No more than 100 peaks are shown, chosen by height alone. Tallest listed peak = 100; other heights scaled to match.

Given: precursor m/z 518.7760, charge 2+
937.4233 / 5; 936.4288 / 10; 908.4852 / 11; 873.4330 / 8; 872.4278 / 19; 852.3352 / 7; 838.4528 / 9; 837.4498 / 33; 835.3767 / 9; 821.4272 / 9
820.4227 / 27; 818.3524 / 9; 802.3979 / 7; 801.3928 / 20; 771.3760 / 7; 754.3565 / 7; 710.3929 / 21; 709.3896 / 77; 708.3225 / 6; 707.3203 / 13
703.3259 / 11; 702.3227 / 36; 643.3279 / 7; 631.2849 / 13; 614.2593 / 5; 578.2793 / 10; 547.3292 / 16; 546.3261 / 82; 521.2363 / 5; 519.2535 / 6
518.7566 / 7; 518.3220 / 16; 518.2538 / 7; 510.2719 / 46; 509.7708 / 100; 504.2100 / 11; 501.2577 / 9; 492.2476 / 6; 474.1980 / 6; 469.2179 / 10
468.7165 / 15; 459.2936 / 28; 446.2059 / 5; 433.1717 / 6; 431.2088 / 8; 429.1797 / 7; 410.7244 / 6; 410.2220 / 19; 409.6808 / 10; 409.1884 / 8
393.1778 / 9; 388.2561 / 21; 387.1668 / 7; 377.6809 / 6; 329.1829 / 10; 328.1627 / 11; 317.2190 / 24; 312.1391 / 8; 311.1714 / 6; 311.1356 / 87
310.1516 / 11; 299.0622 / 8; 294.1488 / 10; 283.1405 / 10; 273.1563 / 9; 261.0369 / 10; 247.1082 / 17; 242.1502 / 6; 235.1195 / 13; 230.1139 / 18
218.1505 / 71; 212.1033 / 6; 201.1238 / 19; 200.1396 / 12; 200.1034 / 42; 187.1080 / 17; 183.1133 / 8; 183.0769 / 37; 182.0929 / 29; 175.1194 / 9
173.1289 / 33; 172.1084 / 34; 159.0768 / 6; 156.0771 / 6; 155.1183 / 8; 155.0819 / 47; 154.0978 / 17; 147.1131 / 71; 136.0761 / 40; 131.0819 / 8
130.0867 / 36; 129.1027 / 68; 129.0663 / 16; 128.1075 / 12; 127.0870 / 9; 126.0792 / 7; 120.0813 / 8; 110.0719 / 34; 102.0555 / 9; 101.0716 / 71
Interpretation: QAQYSAAVAK - very high
Monoisotopic mass: 1035.5349 Da
Precursor mass error: +2.4 ppm
Intensity explained: 71%
Backbone bonds with an ion: 9 of 9
Protein match: Inter-alpha-trypsin inhibitor heavy chain H4 (ITIH4, Q14624)
Residues: 102-111
Neutral mass: 1035.537 Da
Ions assigned: 101.07 [a1]; 129.10 [y1-18]; 130.09 [y1-17]; 131.08 [SA-28 internal]; 136.08 [Imm-Y]; 147.11 [y1]; 159.08 [SA internal]; 172.11 [a2]; 182.09 [b2-18]; 183.08 [b2-17]; 200.10 [b2]; 200.14 [y2-18]; 201.12 [y2-17]; 212.10 [SAA-18 internal]; 218.15 [y2]; 230.11 [SAA internal]; 242.15 [AAV internal]; 310.15 [b3-18]; 311.14 [b3-17]; 312.14 [b3-17 isotope]; 317.22 [y3]; 328.16 [b3]; 329.18 [SAAV internal]; 388.26 [y4]; 393.18 [YSAA internal]; 410.22 [y8-18^2+]; 410.72 [y8-18^2+ isotope]; 459.29 [y5]; 474.20 [b4-17]; 509.77 [parent-18^2+]; 510.27 [parent-18^2+ isotope]; 546.33 [y6]; 547.33 [y6 isotope]; 631.28 [b6-18]; 702.32 [b7-18]; 703.33 [b7-18 isotope]; 709.39 [y7]; 710.39 [y7 isotope]; 801.39 [b8-18]; 802.40 [b8-18 isotope]; 820.42 [y8-17]; 821.43 [y8-17 isotope]; 837.45 [y8]; 838.45 [y8 isotope]; 872.43 [b9-18]; 873.43 [b9-18 isotope]; 908.49 [y9]

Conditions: Source species: Homo sapiens. The sample: material: blood plasma. Fragmentation = HCD.